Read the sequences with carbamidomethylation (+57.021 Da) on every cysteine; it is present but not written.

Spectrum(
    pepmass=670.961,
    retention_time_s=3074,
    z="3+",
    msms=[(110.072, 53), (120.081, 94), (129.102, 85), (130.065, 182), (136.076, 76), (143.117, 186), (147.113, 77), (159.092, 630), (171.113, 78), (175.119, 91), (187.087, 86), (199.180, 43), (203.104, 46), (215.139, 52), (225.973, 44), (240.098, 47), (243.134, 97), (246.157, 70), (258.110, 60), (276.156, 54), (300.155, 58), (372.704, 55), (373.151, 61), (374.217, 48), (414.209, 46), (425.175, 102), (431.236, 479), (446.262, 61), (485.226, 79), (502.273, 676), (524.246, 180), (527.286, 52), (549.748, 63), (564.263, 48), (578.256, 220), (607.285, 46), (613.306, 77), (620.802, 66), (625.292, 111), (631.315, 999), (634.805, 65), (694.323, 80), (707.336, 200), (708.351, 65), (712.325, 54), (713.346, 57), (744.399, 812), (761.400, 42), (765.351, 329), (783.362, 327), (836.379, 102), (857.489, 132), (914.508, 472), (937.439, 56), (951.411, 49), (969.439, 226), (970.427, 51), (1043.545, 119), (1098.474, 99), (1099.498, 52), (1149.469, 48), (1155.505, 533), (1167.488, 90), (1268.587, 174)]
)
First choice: GLEQVWMDDTECTGLEK (prob. 90%)
Modifications: only the fixed ones; Measured neutral mass: 2009.861 Da; Residues the ladder does not order: G1-L2, Q4-V5, W6-M7, C12-T13, G14-L15
Peaks accounted for:
y1-H2O 129.102
a2 143.117
y1 147.113
imm(W) 159.092
b2 171.113
y2 276.156
b3 300.155
y4 446.262
b5 527.286
y6 707.336
y7 836.379
y8 937.439
y10-H2O 1149.469
y10 1167.488
Likely also present: SEHAVTSAWEGLLEAGQAR, charge 3, m/z 671.33; its peaks: y1 175.119, y2 246.157, y3 374.217, y4 431.236, y5 502.273, b5 524.246, b6 625.292, y6 631.315, b7 712.325, y7 744.399, b8 783.362, y8 857.489, y9 914.508, b9 969.439, y10 1043.545, b11 1155.505, b12 1268.587

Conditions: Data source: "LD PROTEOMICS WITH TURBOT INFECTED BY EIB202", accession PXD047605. The sample was obtained from Scophthalmus maximus. The sample: material: liver lipid droplets; time: 48 hours post-injection; treatment: PBS injection (control). enzyme=trypsin. Run on Q Exactive HF, fragmented with HCD.